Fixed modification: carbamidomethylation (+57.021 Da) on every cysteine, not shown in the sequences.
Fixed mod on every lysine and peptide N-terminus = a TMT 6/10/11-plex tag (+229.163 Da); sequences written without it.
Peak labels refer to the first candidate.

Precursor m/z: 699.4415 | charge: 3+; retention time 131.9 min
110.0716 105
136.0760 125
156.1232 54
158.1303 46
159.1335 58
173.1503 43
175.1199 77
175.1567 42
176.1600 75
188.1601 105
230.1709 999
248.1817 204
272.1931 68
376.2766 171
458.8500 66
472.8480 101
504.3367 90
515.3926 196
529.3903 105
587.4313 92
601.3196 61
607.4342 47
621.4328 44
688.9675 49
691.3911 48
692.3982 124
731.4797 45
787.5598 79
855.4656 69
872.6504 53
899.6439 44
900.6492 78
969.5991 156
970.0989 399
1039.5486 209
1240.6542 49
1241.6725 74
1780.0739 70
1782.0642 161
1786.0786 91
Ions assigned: 376.2766 [y1+], 504.3367 [y2+], 692.3982 [y4+], 855.4656 [y5+], 1039.5486 [y7+], 587.4313 [b1+], 472.8480 [b2++], 529.3903 [b3++], 621.4328 [b5++], 731.4797 [b7++], 136.0760 [imm. Y], 230.1709 [tag ion]
ID: KKLPSYGMQK [99%]
Mods: only the fixed ones
Intensity explained: 46%
Cleavages seen: 8 of 9
Protein: ATP-dependent DNA/RNA helicase DHX36 (Dhx36, Q8VHK9)
Protein's organism: Mus musculus
Measured neutral mass: 2095.303 Da

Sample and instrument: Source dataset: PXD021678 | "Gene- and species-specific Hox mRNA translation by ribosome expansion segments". Taxonomy: Mus musculus. Recorded for this sample: strain: C3H/10T1/2; material: cell lysate; extract: 4xS1m aptamer RNA pulldown, RNase A eluate. enzyme=trypsin. MS2 spectra: HCD, acquired on LTQ Orbitrap Elite.